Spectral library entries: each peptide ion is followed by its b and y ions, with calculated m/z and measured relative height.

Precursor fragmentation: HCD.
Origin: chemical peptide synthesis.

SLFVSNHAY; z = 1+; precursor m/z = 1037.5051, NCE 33
201.123 250 b2
348.192 859 b3
390.177 999 y3
447.260 230 b4
504.220 280 y4
534.292 90 b5
591.252 450 y5
690.321 240 y6
785.394 769 b7
837.389 150 y7
856.431 589 b8

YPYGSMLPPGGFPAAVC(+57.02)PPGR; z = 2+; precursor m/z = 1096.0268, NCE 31
175.119 20 y1
261.123 70 b2
424.187 20 b3
426.246 100 y4
481.208 30 b4
568.240 30 b5
586.277 50 y5
641.822 30 y13^2+
685.345 20 y6
690.348 350 y14^2+
699.281 70 b6
756.382 20 y7
812.365 80 b7
924.472 120 y9
1071.540 20 y10
1128.562 10 y11
1185.583 60 y12
1267.582 10 b12
1282.636 150 y13
1379.689 999 y14
1492.773 90 y15
1623.813 20 y16
1767.867 30 y18

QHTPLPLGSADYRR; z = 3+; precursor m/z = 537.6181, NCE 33
175.119 110 y1
247.645 270 y3^2+
266.125 130 b2
367.172 30 b3
384.193 20 y6^2+
412.704 40 y7^2+
469.246 20 y8^2+
494.283 80 y3
517.773 649 y9^2+
574.315 120 y10^2+
609.310 20 y4
622.841 999 y11^2+
673.365 549 y12^2+
674.362 80 b6
680.347 20 y5
767.379 10 y6
824.401 30 y7
937.485 10 y8
1034.538 60 y9

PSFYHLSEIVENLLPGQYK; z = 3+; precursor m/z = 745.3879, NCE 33
147.113 30 y1
185.092 40 b2
296.658 50 y5^2+
310.176 60 y2
316.645 20 b5^2+
332.160 20 b3
373.187 20 b6^2+
416.703 20 b7^2+
438.235 30 y3
481.224 230 b8^2+
495.256 70 y4
537.766 170 b9^2+
587.301 60 b10^2+
592.309 999 y5
632.283 80 b5
651.822 90 b11^2+
705.393 260 y6
708.843 90 b12^2+
745.367 140 b6
765.385 40 b13^2+
818.477 60 y7
832.399 40 b7
932.520 80 y8
961.441 230 b8
1044.526 30 b18^2+
1061.563 80 y9
1074.526 200 b9
1160.631 30 y10
1173.594 80 b10
1302.636 40 b11
1416.679 30 b12

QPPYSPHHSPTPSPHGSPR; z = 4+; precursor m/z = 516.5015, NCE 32
175.119 40 y1
277.146 40 y5^2+
325.672 110 y6^2+
416.225 70 y4
417.714 170 y8^2+
419.543 60 y12^3+
465.229 80 y13^3+
468.238 30 y9^2+
497.580 40 y14^3+
516.238 999 b9^2+
516.765 470 y10^2+
526.590 50 y15^3+
553.284 70 y5
560.281 110 y11^2+
580.945 70 y16^3+
613.296 230 y17^3+
628.810 40 y12^2+
650.337 110 y6
697.340 30 y13^2+
789.382 100 y15^2+
834.422 100 y8
1032.522 60 y10
1119.554 50 y11

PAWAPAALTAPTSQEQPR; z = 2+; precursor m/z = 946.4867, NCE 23
169.097 31 b2
272.172 124 y2
355.176 237 b3
400.230 31 y3
426.214 999 b4
523.266 21 b5
594.303 113 b6
665.341 227 b7
733.884 268 y14^2+
769.402 175 y15^2+
778.425 340 b8
862.442 196 y16^2+
879.472 227 b9
942.464 824 y8
950.509 360 b10
1013.501 350 y9
1114.549 422 y10
1227.633 237 y11
1298.670 93 y12
1466.760 721 y14
1537.797 62 y15
1620.802 21 b16

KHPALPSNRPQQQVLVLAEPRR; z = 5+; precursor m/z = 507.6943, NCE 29
175.119 81 y1
214.640 116 y3^2+
217.629 35 b4^2+
266.161 116 b2
274.171 116 b5^2+
314.680 23 y5^2+
322.698 35 b6^2+
363.214 23 b3
371.222 81 y6^2+
420.756 174 y7^2+
428.273 46 y3
434.251 267 b4
452.249 35 b12^3+
477.298 372 y8^2+
494.936 23 b13^3+
501.286 35 b9^2+
511.967 12 y13^3+
526.832 197 y9^2+
547.335 197 b5
564.001 23 y14^3+
590.862 81 y10^2+
602.015 128 y15^3+
613.841 35 b11^2+
628.353 35 y5
631.026 314 y16^3+
654.891 12 y11^2+
663.376 999 y17^3+
677.871 70 b12^2+
701.071 35 y18^3+
741.437 23 y6
741.900 81 b13^2+
767.447 23 y13^2+
791.434 23 b14^2+

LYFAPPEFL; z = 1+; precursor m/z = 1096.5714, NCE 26
277.155 20 b2
424.223 40 b3
495.260 20 b4
505.266 30 y4
592.313 30 b5
602.318 999 y5
673.356 80 y6
818.408 30 b7
820.424 10 y7
965.477 60 b8